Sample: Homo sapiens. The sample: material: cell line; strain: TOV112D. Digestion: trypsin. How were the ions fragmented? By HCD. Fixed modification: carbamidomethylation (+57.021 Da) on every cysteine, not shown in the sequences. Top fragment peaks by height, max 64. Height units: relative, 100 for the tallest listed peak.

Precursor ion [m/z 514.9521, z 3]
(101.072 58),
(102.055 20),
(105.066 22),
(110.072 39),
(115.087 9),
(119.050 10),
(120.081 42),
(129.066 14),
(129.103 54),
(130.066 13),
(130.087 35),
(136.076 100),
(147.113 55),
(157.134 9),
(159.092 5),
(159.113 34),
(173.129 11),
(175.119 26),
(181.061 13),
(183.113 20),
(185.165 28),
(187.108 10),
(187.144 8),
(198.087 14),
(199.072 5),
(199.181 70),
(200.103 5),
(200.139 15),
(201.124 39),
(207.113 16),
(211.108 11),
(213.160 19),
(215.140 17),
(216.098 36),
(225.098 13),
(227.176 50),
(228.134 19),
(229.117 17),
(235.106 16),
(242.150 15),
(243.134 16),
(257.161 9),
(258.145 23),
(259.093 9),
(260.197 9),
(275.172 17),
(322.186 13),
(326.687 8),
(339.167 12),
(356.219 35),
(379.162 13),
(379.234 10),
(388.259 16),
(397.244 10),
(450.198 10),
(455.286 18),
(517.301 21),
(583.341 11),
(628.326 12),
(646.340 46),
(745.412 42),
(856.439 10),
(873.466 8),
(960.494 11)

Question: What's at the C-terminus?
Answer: Lysine, written K.

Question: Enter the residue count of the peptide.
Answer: 13 residues in total.

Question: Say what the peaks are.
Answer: y1 +K at 147.113 | y2 +Q at 275.172 | y3 +L at 388.259 | y4 +E at 517.301 | y5 +E at 646.340 | y6 +V at 745.412 | y7 +Q at 873.466 | y8 +S at 960.494 | b2 +LL at 227.176 | b3 +E at 356.219 | b4 +V at 455.286 | b5 +Q at 583.341 | y1-H2O at 129.103 | y1-NH3 at 130.087 | y2-H2O at 257.161 | y2-NH3 at 258.145 | y5-H2O at 628.326 | y7-NH3 at 856.439 | a2 at 199.181 | Imm-Q at 101.072 | Imm-E at 102.055

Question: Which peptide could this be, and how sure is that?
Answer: LLEVQSQVEELQK (confidence 99%)